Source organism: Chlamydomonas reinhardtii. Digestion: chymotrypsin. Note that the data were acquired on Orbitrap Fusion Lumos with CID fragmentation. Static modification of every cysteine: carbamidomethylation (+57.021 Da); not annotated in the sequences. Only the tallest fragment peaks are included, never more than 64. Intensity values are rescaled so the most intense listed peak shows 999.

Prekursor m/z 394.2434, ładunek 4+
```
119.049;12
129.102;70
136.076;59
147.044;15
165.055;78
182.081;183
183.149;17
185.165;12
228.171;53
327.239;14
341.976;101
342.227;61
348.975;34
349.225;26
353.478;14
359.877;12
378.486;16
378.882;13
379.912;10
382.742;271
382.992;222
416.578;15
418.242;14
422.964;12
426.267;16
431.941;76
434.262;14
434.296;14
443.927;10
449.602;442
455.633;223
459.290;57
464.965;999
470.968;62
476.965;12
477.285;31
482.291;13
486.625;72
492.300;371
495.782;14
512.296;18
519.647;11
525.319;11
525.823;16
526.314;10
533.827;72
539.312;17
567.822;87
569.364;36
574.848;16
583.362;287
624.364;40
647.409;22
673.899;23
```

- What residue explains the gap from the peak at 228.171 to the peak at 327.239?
  A gap of 99.068 fits valine (V), residue mass 99.068.

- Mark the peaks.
  182.08	y(1)
418.24	y(7)^2
482.29	y(8)^2
539.31	y(9)^2
359.88	y(9)^3
567.82	y(10)^2
378.88	y(10)^3
624.36	y(11)^2
416.58	y(11)^3
673.90	y(12)^2
449.60	y(12)^3
492.30	y(13)^3
228.17	b(2)
327.24	b(3)
434.30	b(8)^2
647.41	b(12)^2
431.94	b(12)^3
464.97	b(13)^3
525.32	precursor^3
136.08	imm. Y

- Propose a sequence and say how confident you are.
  {"VKVLGNKKAARQVY": 0.99}

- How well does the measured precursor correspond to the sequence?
  Theory gives m/z 394.2439; the error is then -1.2 ppm.

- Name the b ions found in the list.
  b2, b3, b8, b12 and b13.

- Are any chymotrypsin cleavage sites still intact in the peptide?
  1 altogether: after L4.

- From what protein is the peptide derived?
  38 kDa ribosome-associated protein (Rap38, Q6Y682), residues 264 to 277.